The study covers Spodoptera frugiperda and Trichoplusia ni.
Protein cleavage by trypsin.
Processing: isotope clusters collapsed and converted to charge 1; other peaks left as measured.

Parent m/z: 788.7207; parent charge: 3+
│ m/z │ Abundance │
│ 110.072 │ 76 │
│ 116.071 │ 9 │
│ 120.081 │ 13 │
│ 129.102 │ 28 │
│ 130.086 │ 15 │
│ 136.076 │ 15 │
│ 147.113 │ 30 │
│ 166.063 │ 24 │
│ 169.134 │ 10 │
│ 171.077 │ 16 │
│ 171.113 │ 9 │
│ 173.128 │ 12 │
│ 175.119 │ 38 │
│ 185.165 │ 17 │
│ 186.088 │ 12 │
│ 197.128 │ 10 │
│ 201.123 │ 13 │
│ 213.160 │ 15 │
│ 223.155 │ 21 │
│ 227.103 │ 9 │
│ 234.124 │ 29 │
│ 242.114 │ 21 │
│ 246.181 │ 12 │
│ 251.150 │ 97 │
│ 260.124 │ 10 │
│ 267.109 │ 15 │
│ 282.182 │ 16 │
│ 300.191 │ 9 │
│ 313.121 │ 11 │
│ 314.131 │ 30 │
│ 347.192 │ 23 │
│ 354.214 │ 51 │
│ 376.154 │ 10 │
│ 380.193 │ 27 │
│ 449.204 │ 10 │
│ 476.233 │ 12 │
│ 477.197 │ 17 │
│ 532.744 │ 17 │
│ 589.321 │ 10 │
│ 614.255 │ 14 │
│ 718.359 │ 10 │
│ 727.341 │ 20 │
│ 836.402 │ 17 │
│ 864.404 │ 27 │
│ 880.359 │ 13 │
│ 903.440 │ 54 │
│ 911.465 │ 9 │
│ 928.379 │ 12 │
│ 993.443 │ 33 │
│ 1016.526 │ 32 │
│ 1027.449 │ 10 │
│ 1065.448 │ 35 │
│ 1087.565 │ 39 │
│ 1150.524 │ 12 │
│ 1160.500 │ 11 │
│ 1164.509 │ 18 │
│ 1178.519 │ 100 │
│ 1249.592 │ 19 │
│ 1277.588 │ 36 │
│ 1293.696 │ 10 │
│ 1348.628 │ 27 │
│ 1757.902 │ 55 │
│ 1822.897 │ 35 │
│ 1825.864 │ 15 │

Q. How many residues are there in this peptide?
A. Length: 21 residues.

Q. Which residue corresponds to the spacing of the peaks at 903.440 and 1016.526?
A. Taking the difference yields 113.086, in agreement with leucine or isoleucine (L/I), residue mass 113.084.

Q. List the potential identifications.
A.
#1 LHEFEAHEANVAIGQELEAEK (99%)

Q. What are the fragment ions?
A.
m/z 147.113: y1
m/z 347.192: y3
m/z 476.233: y4
m/z 589.321: y5
m/z 718.359: y6
m/z 903.440: y8
m/z 1016.526: y9
m/z 1087.565: y10
m/z 251.150: b2
m/z 380.193: b3
m/z 727.341: b6
m/z 864.404: b7
m/z 993.443: b8
m/z 532.744: b9++
m/z 1178.519: b10
m/z 1277.588: b11
m/z 1348.628: b12
m/z 129.102: y1-H2O
m/z 130.086: y1-NH3
m/z 223.155: a2
m/z 836.402: a7
m/z 1150.524: a10
m/z 1249.592: a11
m/z 171.113: internal VA
m/z 186.088: internal AN
m/z 267.109: internal HE
m/z 477.197: internal EFEA
m/z 110.072: imm H
m/z 120.081: imm F

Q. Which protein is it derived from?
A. SFRICE_018160 (SFRICE_018160, A0A2H1VR70, Spodoptera frugiperda), residues 232 to 252 (not unique: other genes encoding it, 1).

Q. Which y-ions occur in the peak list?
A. y1, y3, y4, y5, y6, y8, y9 and y10.